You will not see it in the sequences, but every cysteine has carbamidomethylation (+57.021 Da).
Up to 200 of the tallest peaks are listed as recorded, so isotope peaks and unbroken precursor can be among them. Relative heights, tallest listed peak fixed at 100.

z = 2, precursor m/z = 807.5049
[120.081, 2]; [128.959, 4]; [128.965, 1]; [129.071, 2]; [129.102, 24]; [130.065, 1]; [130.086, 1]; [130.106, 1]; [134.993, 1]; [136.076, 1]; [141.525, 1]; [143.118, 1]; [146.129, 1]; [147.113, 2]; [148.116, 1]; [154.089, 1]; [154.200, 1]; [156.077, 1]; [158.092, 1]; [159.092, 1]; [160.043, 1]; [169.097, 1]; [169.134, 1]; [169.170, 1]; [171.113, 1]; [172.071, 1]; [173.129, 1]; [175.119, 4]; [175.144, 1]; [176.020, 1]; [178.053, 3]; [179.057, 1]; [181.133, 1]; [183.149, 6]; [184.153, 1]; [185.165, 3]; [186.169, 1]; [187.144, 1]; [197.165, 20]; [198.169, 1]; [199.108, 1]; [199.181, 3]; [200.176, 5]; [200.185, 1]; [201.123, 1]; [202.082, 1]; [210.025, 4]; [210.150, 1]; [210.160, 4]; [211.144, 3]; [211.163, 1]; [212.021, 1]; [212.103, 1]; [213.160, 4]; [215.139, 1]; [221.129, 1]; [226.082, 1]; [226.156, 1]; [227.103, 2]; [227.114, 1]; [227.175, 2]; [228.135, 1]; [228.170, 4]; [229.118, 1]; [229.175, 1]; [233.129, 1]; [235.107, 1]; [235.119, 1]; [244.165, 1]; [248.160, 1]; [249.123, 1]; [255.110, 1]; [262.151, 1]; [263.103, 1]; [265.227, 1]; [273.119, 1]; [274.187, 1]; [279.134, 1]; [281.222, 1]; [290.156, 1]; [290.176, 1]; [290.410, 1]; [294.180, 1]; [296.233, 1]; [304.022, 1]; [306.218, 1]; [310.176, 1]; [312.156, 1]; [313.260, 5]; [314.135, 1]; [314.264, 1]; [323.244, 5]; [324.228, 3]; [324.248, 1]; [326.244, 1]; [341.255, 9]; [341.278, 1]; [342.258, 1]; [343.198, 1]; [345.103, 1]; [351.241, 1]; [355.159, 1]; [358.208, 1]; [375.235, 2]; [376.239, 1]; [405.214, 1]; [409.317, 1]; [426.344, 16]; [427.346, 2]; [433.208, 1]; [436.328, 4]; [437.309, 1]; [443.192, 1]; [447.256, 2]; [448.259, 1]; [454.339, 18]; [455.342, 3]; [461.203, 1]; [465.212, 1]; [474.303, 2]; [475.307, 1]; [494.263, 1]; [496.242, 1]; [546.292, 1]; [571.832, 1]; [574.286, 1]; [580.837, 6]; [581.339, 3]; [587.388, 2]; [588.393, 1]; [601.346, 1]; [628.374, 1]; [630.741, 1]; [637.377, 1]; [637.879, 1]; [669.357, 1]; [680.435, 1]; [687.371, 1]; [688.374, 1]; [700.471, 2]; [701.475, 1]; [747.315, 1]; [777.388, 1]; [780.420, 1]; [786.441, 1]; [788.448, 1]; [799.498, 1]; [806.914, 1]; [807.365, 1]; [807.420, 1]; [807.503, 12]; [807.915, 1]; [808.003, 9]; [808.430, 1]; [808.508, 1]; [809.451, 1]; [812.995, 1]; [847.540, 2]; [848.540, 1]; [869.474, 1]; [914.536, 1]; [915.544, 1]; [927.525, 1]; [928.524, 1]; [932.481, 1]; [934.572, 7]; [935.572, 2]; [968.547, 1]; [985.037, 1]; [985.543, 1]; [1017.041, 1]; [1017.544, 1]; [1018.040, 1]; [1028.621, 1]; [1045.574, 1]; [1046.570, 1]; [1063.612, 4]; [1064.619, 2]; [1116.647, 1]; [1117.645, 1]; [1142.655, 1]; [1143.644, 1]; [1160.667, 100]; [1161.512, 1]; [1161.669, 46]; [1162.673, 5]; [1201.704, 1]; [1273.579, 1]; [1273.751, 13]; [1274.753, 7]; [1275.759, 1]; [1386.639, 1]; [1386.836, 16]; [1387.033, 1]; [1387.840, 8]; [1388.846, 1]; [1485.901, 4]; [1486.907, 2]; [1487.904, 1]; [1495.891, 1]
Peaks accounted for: 175.119 [y1 +R] | 274.187 [y2 +V] | 375.235 [y3 +T] | 474.303 [y4 +V] | 587.388 [y5 +I] | 700.471 [y6 +L] | 847.540 [y7 +F] | 934.572 [y8 +S] | 1063.612 [y9 +E] | 1160.667 [y10 +P] | 580.837 [y10^2] | 1273.751 [y11 +L] | 637.377 [y11^2] | 1386.836 [y12 +L] | 1485.901 [y13 +V] | 228.170 [b2 +KV] | 341.255 [b3 +L] | 454.339 [b4 +L] | 680.435 [b6 +PE] | 914.536 [b8 +SF] | 158.092 [y1-NH3] | 358.208 [y3-NH3] | 1142.655 [y10-H2O] | 1143.644 [y10-NH3] | 571.832 [y10-H2O^2] | 628.374 [y11-H2O^2] | 210.160 [b2-H2O] | 211.144 [b2-NH3] | 323.244 [b3-H2O] | 324.228 [b3-NH3] | 436.328 [b4-H2O] | 437.309 [b4-NH3] | 200.176 [a2] | 313.260 [a3] | 426.344 [a4] | 807.503 [prec^2] | 173.129 [int. VT-CO] | 185.165 [int. VL-CO] | 199.108 [int. PE-CO] | 199.181 [int. LL-CO] | 201.123 [int. VT] | 213.160 [int. VL] | 227.103 [int. PE] | 227.175 [int. LL] | 235.107 [int. SF] | 314.135 [int. PES] | 326.244 [int. VLL] | 461.203 [int. PESF] | 574.286 [int. PESFL] | 687.371 [int. PESFLI] | 120.081 [Imm-F] | 186.169 [int. VL-CO 13C] | 200.185 [int. LL-CO 13C] | 211.163 [b2-H2O 13C] | 229.175 [b2 13C] | 314.264 [a3 13C] | 324.248 [b3-H2O 13C] | 342.258 [b3 13C] | 376.239 [y3 13C] | 427.346 [a4 13C] | 455.342 [b4 13C] | 475.307 [y4 13C] | 581.339 [y10^2 13C] | 588.393 [y5 13C] | 637.879 [y11^2 13C] | 688.374 [int. PESFLI 13C] | 701.475 [y6 13C] | 808.003 [prec^2 13C] | 808.508 [prec^2 13C2] | 848.540 [y7 13C] | 915.544 [b8 13C] | 935.572 [y8 13C] | 1064.619 [y9 13C] | 1161.669 [y10 13C] | 1162.673 [y10 13C2] | 1274.753 [y11 13C] | 1275.759 [y11 13C2] | 1387.840 [y12 13C] | 1388.846 [y12 13C2] | 1486.907 [y13 13C] | 1487.904 [y13 13C2]
Proposed peptide: KVLLPESFLIVTVR (almost certain)
Monoisotopic mass: 1612.9916 Da | Intensity explained: 75% | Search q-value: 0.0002 | From protein: NACHT, LRR and PYD domains-containing protein 5 (NLRP5, P59047) | Protein positions: 397-410 | Organism: Homo sapiens | Order taken from the database: none

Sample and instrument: The specimen is from Homo sapiens. Sample details: material: oocyte (single cell); time: metaphase II; treatment: in vivo maturation. Digestion of the proteins employed trypsin. Acquired on Q Exactive HF with HCD.